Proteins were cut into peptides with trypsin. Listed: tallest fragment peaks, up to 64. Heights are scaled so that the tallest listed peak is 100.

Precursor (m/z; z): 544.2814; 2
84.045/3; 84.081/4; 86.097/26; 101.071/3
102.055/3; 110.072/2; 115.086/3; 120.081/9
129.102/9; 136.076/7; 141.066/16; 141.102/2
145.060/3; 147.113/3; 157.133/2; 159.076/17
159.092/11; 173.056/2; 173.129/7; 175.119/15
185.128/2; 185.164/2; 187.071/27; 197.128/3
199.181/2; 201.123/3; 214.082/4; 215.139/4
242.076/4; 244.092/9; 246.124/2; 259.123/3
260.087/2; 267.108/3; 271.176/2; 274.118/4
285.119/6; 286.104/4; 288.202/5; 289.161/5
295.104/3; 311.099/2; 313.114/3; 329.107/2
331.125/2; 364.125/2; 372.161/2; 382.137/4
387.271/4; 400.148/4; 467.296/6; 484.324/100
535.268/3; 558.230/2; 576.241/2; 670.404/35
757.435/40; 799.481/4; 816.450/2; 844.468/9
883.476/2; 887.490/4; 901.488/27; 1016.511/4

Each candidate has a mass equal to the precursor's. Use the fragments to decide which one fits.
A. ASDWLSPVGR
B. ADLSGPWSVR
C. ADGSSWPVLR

C fits best.

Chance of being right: 0.99
Fragment annotation:
484.324: y4
757.435: y6
670.404: y5
901.488: y8
187.071: b2
86.097: imm(L/I)
159.076: a2
175.119: y1
159.092: imm(W)
244.092: b3
844.468: y7
467.296: y4-17
288.202: y2
242.076: internal DGS-18
387.271: y3
400.148: b5-18
274.118: internal SW
1016.511: y9
313.114: b4-18
197.128: internal PV
145.060: internal GS
246.124: internal SW-28
331.125: b4
260.087: internal DGS
173.056: internal DG
271.176: y2-17
883.476: y8-18